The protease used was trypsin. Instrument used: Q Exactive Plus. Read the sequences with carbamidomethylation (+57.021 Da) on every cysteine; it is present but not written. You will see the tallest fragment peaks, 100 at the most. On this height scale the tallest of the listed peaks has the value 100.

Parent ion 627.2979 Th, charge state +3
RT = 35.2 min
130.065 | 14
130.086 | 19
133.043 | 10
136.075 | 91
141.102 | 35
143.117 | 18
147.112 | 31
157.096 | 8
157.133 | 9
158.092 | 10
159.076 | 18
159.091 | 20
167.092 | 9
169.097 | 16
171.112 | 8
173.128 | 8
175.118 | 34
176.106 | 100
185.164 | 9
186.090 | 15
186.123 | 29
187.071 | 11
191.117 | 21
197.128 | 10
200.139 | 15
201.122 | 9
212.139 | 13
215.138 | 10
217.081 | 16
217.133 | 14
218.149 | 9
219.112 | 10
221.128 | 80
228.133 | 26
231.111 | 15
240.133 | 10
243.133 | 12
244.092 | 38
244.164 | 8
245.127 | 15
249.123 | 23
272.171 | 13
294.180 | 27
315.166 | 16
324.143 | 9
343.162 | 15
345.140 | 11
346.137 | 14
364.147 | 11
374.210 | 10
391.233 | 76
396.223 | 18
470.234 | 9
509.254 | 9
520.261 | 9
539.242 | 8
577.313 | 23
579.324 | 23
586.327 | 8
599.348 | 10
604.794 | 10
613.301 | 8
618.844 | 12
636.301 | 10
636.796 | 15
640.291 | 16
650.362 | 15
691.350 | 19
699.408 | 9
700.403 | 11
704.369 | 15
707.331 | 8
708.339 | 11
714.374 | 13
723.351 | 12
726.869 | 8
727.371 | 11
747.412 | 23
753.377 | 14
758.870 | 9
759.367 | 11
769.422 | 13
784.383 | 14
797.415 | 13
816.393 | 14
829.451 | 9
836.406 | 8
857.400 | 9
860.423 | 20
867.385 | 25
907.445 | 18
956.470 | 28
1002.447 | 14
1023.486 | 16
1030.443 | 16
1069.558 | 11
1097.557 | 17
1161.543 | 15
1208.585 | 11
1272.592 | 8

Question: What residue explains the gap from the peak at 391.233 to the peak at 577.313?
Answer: The gap equals 186.080 and corresponds to tryptophan (W), which has a residue mass of 186.079.

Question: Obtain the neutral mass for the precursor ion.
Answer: It is 1878.872 Da, since (m/z − 1.00728) × 3 gives that value.

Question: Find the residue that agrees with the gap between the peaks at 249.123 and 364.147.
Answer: For a gap of 115.024, the match is aspartate (D), with residue mass 115.027.

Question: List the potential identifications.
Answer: FTDAGVQGDM(ox)KHWPFK
ID confidence: 99%
Alternatives: none found

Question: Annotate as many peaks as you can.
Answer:
  221.13 a2
  391.23 y3
  244.09 internal DAG
  147.11 y1
  294.18 y2
  228.13 internal AGV
  867.39 b15^2+
  249.12 b2
  577.31 y4
  159.09 immonium W
  130.09 y1-NH3
  691.35 y12-CH4SO^2+
  636.80 y10-NH3^2+
  1161.54 y9
  231.11 b2-H2O
  343.16 internal DAGV
  346.14 b3-H2O
  714.37 y5
  723.35 y12^2+
  727.37 y13-CH4SO^2+ iso1
  364.15 b3
  759.37 y13^2+ iso1
  345.14 internal TDAG
  374.21 y3-NH3
  636.30 y10-H2O^2+
  758.87 y13^2+
  726.87 y13-CH4SO^2+
  1272.59 y10-NH3

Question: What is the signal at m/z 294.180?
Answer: Peak at m/z 294.180, assigned y2: the last 2 residues (FK), charge 1+.